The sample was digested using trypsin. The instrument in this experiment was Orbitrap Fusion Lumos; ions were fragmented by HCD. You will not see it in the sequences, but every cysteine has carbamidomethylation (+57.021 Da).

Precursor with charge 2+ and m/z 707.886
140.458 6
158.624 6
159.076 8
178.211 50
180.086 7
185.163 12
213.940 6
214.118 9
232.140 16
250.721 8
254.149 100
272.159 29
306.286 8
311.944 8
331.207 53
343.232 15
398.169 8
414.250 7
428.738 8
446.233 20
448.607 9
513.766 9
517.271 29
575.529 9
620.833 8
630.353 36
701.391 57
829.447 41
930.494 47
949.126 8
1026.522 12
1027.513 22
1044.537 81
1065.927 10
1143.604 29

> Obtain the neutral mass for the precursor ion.
The value is 1413.757 Da, the product of (m/z − 1.00728) and 2.

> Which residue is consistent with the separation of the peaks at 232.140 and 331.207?
Peak-to-peak difference 99.067; matches valine (V), residue mass 99.068.

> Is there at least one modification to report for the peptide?
Modifications to report: none.

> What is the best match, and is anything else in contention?
ASIVNTQALADVGR 0.99

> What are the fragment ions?
* 159.08 = b2
* 214.12 = internal VN
* 232.14 = y2
* 254.15 = b3-H2O
* 272.16 = b3
* 331.21 = y3
* 446.23 = y4
* 513.77 = y10-H2O²⁺
* 517.27 = y5
* 630.35 = y6
* 701.39 = y7
* 829.45 = y8
* 930.49 = y9
* 1026.52 = y10-H2O
* 1027.51 = y10-NH3
* 1044.54 = y10
* 1143.60 = y11

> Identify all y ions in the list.
y2, y3, y4, y5, y6, y7, y8, y9, y10 and y11.